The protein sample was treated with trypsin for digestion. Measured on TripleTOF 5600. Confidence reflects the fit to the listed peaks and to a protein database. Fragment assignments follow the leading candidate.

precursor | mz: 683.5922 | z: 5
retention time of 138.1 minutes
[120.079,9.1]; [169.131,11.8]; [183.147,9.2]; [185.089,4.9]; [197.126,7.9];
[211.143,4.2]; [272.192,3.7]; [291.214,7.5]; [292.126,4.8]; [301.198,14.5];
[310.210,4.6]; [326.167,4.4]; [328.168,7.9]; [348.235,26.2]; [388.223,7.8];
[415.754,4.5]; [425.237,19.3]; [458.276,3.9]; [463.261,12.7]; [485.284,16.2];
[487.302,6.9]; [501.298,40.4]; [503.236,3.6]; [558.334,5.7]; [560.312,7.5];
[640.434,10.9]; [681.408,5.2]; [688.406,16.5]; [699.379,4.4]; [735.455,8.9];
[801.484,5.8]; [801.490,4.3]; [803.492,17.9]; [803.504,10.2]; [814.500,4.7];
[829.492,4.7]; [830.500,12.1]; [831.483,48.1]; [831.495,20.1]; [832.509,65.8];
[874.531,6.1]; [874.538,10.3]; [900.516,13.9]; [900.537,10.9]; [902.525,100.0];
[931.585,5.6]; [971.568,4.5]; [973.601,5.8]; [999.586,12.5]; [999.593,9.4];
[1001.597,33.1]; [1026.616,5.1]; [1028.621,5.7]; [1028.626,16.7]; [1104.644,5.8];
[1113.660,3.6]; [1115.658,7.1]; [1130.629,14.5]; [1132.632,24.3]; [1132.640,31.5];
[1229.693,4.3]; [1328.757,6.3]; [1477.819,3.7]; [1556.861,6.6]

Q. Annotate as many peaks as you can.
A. 902.525 = b6, 832.509 = y5, 501.298 = b7++, 1001.597 = b7, 1132.640 = b8, 348.235 = y2, 831.495 = b5, 425.237 = int. PVID, 1028.626 = y7, 485.284 = int. PK(itraq4)D, 463.261 = y3, 874.538 = a6, 803.504 = a5, 183.147 = int. PI-CO, 120.079 = Imm-F, 735.455 = y4, 328.168 = int. VMP, 197.126 = int. PV, 291.214 = y1, 1115.658 = y8, 1556.861 = b12, 1328.757 = b10, 1104.644 = a8, 973.601 = a7, 558.334 = y8++, 931.585 = y6, 292.126 = int. GFS, 814.500 = y5-H2O, 310.210 = int. PVI, 326.167 = int. IDP, 1229.693 = b9, 211.143 = int. PI, 1477.819 = y12

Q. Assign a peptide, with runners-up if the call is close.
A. (itraq4)-K(itraq4)GPPYAVMPVIDPIVAGTGFSPVPK(itraq4)DGK(itraq4) (confidence 0.99)

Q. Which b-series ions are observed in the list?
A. b5, b6, b7, b8, b9, b10 and b12.